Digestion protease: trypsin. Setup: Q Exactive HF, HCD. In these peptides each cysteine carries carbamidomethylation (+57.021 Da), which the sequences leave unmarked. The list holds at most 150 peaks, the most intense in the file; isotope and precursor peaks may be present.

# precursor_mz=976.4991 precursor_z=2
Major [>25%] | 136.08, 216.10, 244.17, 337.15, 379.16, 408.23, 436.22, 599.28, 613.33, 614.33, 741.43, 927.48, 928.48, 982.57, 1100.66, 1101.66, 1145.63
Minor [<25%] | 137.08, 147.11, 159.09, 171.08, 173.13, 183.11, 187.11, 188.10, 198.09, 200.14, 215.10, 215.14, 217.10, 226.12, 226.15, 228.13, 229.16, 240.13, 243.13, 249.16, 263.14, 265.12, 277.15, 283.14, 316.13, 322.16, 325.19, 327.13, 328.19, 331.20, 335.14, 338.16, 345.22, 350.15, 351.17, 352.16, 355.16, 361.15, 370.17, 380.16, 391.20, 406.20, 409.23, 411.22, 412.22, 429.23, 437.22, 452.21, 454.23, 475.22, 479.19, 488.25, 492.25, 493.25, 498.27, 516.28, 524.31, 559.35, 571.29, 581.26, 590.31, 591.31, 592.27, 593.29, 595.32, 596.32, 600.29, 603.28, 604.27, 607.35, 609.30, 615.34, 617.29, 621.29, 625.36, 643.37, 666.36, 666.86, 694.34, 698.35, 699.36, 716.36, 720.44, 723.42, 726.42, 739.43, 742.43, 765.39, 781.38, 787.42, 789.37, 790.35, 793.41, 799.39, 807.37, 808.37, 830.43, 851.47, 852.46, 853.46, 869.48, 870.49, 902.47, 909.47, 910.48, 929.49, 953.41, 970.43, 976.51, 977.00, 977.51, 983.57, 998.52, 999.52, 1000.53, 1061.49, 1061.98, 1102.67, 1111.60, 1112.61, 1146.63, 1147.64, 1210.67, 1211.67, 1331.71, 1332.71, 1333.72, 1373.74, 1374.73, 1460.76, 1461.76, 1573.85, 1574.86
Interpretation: NTYLEWYLQKPGQSPK, probability 99%
Modified residues: none
Elemental formula: C91H134N22O26
Backbone bonds with an ion: 13 of 15
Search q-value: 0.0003
Observed mass: 1950.984 Da
Specificity: one end was not made by the enzyme
Order taken from the database: N1-T2, G12-Q13
Peak annotations: 136.08 imm. Y, 137.08 imm. Y isotope, 147.11 y1, 159.09 imm. W, 188.10 a2, 198.09 b2-H2O, 215.14 internal-LE-CO, 216.10 b2, 217.10 b2 isotope, 226.15 y2-H2O, 243.13 internal-LE, 244.17 y2, 249.16 internal-YL-CO, 265.12 internal-TY, 277.15 internal-YL, 283.14 internal-PGQ, 316.13 internal-EW, 322.16 internal-WY-CO, 331.20 y3, 350.15 internal-WY, 351.17 a3, 361.15 b3-H2O, 370.17 internal-PGQS, 379.16 b3, 380.16 b3 isotope, 406.20 internal-YLE, 475.22 b4-NH3, 479.19 internal-EWY, 492.25 b4, 493.25 b4 isotope, 498.27 y5-H2O, 516.28 y5, 592.27 internal-YLEW, 595.32 y6-H2O, 603.28 b5-H2O, 604.27 b5-NH3, 613.33 y6, 614.33 y6 isotope, 615.34 y6 2nd isotope, 621.29 b5, 666.36 y11++, 666.86 y11++ isotope, 723.42 y7-H2O, 741.43 y7, 742.43 y7 isotope, 787.42 y13++, 807.37 b6, 808.37 b6 isotope, 851.47 y8-H2O, 852.46 y8-NH3, 853.46 y8-NH3 isotope, 869.48 y8, 870.49 y8 isotope, 953.41 b7-NH3, 970.43 b7, 982.57 y9, 983.57 y9 isotope, 1145.63 y10, 1146.63 y10 isotope, 1147.64 y10 2nd isotope, 1331.71 y11, 1332.71 y11 isotope, 1333.72 y11 2nd isotope, 1460.76 y12, 1461.76 y12 isotope, 1573.85 y13, 1574.86 y13 isotope